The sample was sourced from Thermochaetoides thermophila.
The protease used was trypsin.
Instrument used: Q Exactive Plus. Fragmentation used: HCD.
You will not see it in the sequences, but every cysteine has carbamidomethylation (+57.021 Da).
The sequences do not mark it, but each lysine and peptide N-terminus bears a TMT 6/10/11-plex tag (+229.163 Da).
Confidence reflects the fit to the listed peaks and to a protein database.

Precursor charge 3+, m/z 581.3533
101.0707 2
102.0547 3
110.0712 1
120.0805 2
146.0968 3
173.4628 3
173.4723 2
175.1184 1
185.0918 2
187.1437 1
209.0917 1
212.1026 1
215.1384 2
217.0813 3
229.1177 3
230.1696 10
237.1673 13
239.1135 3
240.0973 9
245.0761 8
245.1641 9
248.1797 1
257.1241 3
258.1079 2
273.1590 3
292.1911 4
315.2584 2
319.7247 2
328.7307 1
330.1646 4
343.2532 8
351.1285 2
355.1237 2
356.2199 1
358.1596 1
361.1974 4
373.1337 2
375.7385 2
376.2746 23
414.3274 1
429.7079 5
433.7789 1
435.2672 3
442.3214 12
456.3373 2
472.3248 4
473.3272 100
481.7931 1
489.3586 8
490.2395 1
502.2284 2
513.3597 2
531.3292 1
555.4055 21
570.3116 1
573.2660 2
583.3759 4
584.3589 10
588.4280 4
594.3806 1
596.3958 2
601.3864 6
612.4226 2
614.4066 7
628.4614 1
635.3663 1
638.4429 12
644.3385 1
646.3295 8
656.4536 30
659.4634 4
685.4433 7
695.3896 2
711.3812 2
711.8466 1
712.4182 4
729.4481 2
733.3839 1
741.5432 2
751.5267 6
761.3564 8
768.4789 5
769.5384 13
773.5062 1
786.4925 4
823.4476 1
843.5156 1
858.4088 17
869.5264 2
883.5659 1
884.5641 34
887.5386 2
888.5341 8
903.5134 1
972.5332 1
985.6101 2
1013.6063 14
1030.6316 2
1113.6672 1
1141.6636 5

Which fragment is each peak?
376.2746 -> y1; 473.3272 -> y2; 237.1673 -> y2^2+; 601.3864 -> y3; 729.4481 -> y4; 343.2532 -> b1; 442.3214 -> b2; 555.4055 -> b3; 656.4536 -> b4; 769.5384 -> b5; 884.5641 -> b6; 1013.6063 -> b7; 1141.6636 -> b8; 583.3759 -> y3-18; 584.3589 -> y3-17; 712.4182 -> y4-17; 638.4429 -> b4-18; 751.5267 -> b5-18; 315.2584 -> a1; 414.3274 -> a2; 628.4614 -> a4; 741.5432 -> a5; 985.6101 -> a7; 1113.6672 -> a8; 187.1437 -> LT-28 internal; 215.1384 -> LT internal; 217.0813 -> DE-28 internal; 229.1177 -> LD internal; 240.0973 -> EQ-18 internal; 245.0761 -> DE internal; 257.1241 -> QQ internal; 258.1079 -> EQ internal; 330.1646 -> TLD internal; 355.1237 -> DEQ-18 internal; 358.1596 -> LDE internal; 373.1337 -> DEQ internal; 101.0707 -> imm Q; 102.0547 -> imm E; 230.1696 -> intact tag

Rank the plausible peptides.
LVLTLDEQQPK
Posterior probability: 0.99
Next best: none

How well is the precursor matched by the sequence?
Referenced to the computed m/z of 581.3537, the error is -0.6 ppm.

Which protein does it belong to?
Mating factor A secretion protein STE6-like protein (CTHT_0039760, G0S4D2, Chaetomium thermophilum), residues 37 to 47.